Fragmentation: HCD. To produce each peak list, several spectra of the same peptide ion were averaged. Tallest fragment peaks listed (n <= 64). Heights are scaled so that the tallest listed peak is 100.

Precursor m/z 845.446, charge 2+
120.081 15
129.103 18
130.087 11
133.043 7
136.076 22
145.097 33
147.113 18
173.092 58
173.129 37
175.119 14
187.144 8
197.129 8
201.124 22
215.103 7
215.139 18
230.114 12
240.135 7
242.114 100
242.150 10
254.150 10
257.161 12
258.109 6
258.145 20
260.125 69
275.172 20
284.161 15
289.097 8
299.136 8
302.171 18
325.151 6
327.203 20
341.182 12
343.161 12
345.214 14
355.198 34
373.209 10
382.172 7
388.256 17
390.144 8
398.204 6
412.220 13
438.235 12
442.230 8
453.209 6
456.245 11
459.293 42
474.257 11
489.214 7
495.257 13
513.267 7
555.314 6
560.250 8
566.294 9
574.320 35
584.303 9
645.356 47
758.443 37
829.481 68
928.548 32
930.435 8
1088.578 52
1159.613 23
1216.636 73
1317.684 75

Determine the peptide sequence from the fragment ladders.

The precursor has m/z 845.446 and charge 2+, which gives a neutral mass of 1688.877 Da.

Reading the y ions from the C-terminus, with water plus a proton (19.018) as the start:
y1 147.113: +128.095 = K
y2 275.172: +128.059 = Q
y3 388.256: +113.084 = L/I
y4 459.293: +71.037 = A
y5 574.320: +115.027 = D
y6 645.356: +71.036 = A
y7 758.443: +113.087 = L/I
y8 829.481: +71.038 = A
y9 928.548: +99.067 = V
y? 1088.578: +160.030 = a gap (could be C + G, in either order)
y? 1159.613: +71.035 = A
y? 1216.636: +57.023 = G
y? 1317.684: +101.048 = T
How far from the last y ion to MH+? 372.20 = residues not identified by this step

b-ion series, N-terminus onward, starting at 1.007 (a proton):
b2 173.092: +172.085 = a gap (could be A + T, in either order)
b3 260.125: +87.033 = S
b4 373.209: +113.084 = L/I
b5 474.257: +101.048 = T

Reading, N- to C-terminus: [172.085 Da]SLTGA[160.030 Da]VALADALQK (unresolved stretches are given as masses). L = Leu or Ile.

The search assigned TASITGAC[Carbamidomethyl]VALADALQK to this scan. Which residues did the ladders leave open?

172.085 Da is TA, whose residues add up to 172.085.
160.030 Da is C[Carbamidomethyl], whose residues add up to 160.031.
Its calculated mass is 1688.877 Da, and the precursor gives 1688.877.

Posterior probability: 99%
Peaks accounted for:
y1	147.113
y2	275.172
y3	388.256
y4	459.293
y5	574.320
y6	645.356
y7	758.443
y8	829.481
y9	928.548
y10	1088.578
y11	1159.613
y12	1216.636
y13	1317.684
b2	173.092
b3	260.125
b4	373.209
b5	474.257
y1-H2O	129.103
y1-NH3	130.087
y2-H2O	257.161
y2-NH3	258.145
b3-H2O	242.114
b4-H2O	355.198
b5-H2O	456.245
b6-H2O	513.267
b7-H2O	584.303
a2	145.097
a4	345.214
internal SI-CO	173.129
internal IT-CO	187.144
internal IT-H2O	197.129
internal SI	201.124
internal IT	215.139
internal TGA	230.114
internal LQ	242.150
internal ADA	258.109
internal SIT-H2O	284.161
internal GAC[Carbamidomethyl]	289.097
internal SIT	302.171
internal TGAC[Carbamidomethyl]	390.144
Imm-C(cam)	133.043